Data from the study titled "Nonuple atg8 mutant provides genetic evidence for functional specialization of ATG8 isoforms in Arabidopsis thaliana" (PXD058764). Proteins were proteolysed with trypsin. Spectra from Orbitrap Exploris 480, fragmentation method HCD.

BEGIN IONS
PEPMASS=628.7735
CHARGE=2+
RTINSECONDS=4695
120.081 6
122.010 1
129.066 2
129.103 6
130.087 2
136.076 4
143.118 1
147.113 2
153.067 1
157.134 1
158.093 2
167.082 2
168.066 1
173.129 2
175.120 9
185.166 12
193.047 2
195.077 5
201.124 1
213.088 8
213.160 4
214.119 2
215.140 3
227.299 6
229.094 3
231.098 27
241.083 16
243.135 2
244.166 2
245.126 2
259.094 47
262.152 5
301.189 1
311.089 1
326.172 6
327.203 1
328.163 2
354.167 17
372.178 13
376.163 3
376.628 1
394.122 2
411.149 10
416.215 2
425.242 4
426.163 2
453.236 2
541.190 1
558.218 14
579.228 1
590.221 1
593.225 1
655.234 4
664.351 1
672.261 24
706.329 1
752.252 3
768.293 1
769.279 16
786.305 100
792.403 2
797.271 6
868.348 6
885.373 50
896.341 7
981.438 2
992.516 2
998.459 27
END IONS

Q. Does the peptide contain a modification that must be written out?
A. Yep: methylthio (MMTS) blocking on C8.

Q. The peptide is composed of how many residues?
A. Length: 10 residues.

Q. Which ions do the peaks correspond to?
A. 175.12 -> y1 +R, 262.15 -> y2 +S, 411.15 -> y3 +C(mmts), 558.22 -> y4 +F, 672.26 -> y5 +N, 786.31 -> y6 +N, 885.37 -> y7 +V, 998.46 -> y8 +L, 259.09 -> b2 +EE, 372.18 -> b3 +L, 158.09 -> y1-17, 245.13 -> y2-17, 394.12 -> y3-17, 541.19 -> y4-17, 655.23 -> y5-17, 768.29 -> y6-18, 769.28 -> y6-17, 868.35 -> y7-17, 981.44 -> y8-17, 241.08 -> b2-18, 354.17 -> b3-18, 453.24 -> b4-18, 231.10 -> a2, 185.17 -> int(LV-28), 213.16 -> int(LV), 214.12 -> int(VN), 215.14 -> int(EL-28), 229.09 -> int(NN), 243.14 -> int(EL), 327.20 -> int(LVN), 328.16 -> int(VNN), 376.16 -> int(NNF), 120.08 -> imm(F)

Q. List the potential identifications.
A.
1) EELVNNFC(mmts)SR, probability 99%

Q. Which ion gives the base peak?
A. m/z 786.305 is assigned as y6, that is, the last 6 residues (NNFCSR), charge 1+.